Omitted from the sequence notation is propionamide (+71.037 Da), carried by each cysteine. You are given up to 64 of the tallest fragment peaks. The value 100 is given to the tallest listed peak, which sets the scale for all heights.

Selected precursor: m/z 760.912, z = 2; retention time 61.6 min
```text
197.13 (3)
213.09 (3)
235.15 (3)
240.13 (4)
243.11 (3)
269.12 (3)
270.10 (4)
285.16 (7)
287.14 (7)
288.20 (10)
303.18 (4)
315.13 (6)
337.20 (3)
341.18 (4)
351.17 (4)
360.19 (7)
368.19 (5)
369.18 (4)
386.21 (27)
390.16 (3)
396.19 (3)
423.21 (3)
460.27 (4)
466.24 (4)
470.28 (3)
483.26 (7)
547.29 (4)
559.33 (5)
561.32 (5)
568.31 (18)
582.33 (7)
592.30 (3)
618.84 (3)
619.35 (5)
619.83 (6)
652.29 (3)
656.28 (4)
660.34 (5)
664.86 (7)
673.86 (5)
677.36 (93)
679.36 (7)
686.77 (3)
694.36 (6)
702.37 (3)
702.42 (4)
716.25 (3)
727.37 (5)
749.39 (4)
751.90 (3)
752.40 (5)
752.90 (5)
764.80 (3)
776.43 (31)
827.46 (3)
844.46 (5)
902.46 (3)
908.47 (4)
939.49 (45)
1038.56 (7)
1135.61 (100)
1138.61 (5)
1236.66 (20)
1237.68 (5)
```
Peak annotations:
288.20 → y2 +IR
677.36 → y5 +PYE
776.43 → y6 +V
939.49 → y7 +Y
1038.56 → y8 +V
1135.61 → y9 +P
568.31 → y9++
1236.66 → y10 +T
618.84 → y10++
285.16 → b3 +VGQ
386.21 → b4 +T
582.33 → b6 +PV
844.46 → b8 +YV
660.34 → y5-NH3
673.86 → y11-H2O++
702.37 → y12-H2O++
368.19 → b4-H2O
369.18 → b4-NH3
727.37 → b7-H2O
751.90 → precursor-H2O++
752.40 → precursor-NH3++
197.13 → int PV
269.12 → int GQT-H2O
287.14 → int GQT
360.19 → int PVY
390.16 → int PYE
752.90 → precursor-NH3++ isotope
Putative peptide: VGQTPVYVPYEIR, very high, 99%
Matched intensity: 74%
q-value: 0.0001
Source protein: Neurofascin (NFASC, O94856)
Location: 788-800
Cleavage: one end was not made by the enzyme

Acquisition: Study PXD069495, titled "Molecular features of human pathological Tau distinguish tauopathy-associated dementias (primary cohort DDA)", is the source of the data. Sample organism: Homo sapiens. Sample conditions: material: cerebral cortex; clinical group: Alzheimer disease; extract: sarkosyl-insoluble fraction. Proteins were digested with trypsin. The measurements were made on timsTOF Pro.